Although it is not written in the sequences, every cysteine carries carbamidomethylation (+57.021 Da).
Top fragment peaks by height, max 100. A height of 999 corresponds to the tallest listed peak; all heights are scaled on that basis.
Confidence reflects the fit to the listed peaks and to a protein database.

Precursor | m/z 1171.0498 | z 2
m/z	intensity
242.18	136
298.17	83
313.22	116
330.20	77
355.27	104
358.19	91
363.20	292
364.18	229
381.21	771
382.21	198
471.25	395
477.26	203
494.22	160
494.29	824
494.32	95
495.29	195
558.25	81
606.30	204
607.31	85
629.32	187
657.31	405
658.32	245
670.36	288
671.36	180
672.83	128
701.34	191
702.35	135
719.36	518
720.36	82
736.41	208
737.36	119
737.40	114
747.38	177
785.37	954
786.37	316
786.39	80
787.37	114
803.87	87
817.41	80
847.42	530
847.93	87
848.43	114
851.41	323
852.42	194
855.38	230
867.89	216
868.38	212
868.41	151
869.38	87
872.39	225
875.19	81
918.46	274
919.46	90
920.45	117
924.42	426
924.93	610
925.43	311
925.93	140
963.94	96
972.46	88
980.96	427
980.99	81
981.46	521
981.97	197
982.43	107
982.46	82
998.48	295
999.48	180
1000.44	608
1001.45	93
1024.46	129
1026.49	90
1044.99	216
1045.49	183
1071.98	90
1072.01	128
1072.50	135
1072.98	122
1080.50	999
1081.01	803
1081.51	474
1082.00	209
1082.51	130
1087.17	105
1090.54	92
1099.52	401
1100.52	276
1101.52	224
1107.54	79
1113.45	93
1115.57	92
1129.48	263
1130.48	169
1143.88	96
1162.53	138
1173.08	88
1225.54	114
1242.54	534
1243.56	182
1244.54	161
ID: NIENWQSQEITFDEILQAY
Match confidence: confident
Lower-ranked matches: none close
Precursor mass error: -2.5 ppm
Share of listed intensity explained: 45%
Bond coverage: 13 of 18
Species: Homo sapiens
Precursor neutral mass: 2340.085 Da
Residues whose order the peaks leave open: N1-N4, Q17-Y19
Peak annotations: y(3)-H2O (363.20), y(3) (381.21), y(3)+i (382.21), b(4) (471.25), y(4)-NH3 (477.26), y(4) (494.29), y(5) (607.31), a(5) (629.32), b(5) (657.31), y(6)-NH3 (719.36), y(6)-NH3+i (720.36), y(6) (736.41), y(6)+i (737.36), b(6) (785.37), b(6)+i (786.37), y(7) (851.41), y(7)+i (852.42), b(7)-NH3 (855.38), b(7) (872.39), a(8) (972.46), y(8)-NH3 (981.46), y(8) (998.48), y(8)+i (999.48), b(8) (1000.44), b(8)+i (1001.45), y(9) (1099.52), y(9)+i (1100.52), b(9) (1129.48), b(9)+i (1130.48), b(10)-NH3 (1225.54), b(10) (1242.54), b(10)+i (1243.56)

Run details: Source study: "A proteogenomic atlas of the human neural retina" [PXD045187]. The sample was prepared from Homo sapiens. Retina homogenised, reduced/alkylated, in-solution digestion with trypsin, chymotrypsin or LysC+AspN; Evosep One C18 (30 samples/day), timsTOF Pro 2, positive mode dda-PASEF. Experimental condition: material: neural retina; clinical group: healthy (no visual impairment). enzyme=chymotrypsin. Acquisition was done on timsTOF Pro 2. Fragment tolerance: 0.5 m/z.